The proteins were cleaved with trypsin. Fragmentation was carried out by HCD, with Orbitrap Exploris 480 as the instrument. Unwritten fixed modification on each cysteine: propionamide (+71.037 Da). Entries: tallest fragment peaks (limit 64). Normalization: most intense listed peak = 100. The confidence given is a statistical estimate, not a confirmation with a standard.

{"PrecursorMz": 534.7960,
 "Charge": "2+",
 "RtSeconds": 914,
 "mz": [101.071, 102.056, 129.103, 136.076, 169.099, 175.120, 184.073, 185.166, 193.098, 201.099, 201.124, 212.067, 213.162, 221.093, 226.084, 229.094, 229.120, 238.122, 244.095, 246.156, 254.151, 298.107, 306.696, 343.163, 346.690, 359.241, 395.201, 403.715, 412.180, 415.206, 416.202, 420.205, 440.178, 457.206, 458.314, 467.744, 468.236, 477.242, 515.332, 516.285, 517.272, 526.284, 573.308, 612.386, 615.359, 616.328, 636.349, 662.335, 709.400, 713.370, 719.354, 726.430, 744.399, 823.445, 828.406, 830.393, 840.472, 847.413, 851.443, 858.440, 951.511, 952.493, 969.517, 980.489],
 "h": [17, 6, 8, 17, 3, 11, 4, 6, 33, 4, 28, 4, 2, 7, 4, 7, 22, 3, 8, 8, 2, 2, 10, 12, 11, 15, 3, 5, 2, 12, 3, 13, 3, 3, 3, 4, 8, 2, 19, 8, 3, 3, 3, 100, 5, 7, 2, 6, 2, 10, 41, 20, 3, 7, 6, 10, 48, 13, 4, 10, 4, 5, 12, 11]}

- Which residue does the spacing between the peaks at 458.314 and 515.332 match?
  A gap of 57.018 fits glycine (G), residue mass 57.021.

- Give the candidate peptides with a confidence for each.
  VENNPGVLAR
Posterior probability: 0.99

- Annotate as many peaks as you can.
  612.386  y(6)
840.472  y(8)
201.124  a(2)
229.120  b(2)
726.430  y(7)
515.332  y(5)
359.241  y(3)
969.517  y(9)
343.163  b(3)
175.120  y(1)
306.696  y(6)²⁺
246.156  y(2)
244.095  int EN
229.094  int NN
102.056  imm E
185.166  int VL-CO
952.493  y(9)-NH3
201.099  int NN-CO
951.511  y(9)-H2O
226.084  int EN-H2O
526.284  p-NH3²⁺
458.314  y(4)
440.178  b(4)-NH3
457.206  b(4)
254.151  int PGV
709.400  y(7)-NH3
213.162  int VL